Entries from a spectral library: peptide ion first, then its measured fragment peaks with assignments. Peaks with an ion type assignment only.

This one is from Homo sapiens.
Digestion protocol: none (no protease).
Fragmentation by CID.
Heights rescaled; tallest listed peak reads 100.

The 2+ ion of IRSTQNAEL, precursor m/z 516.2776
(243.134 14)(y2-H2O) (386.208 7)(b7 2+) (441.725 26)(b8-H2O 2+) (442.218 33)(b8-NH3 2+) (450.730 100)(b8 2+) (586.331 10)(b5) (700.374 11)(b6) (762.364 6)(y7) (771.410 33)(b7) (900.452 26)(b8)
Reliability: 99%

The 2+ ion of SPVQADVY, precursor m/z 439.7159
(136.076 8)(Imm-Y) (182.081 41)(y1) (281.149 5)(y2) (396.176 3)(y3) (412.219 5)(b4) (483.255 3)(b5) (598.282 7)(b6) (697.351 100)(b7)
Reliability: 99%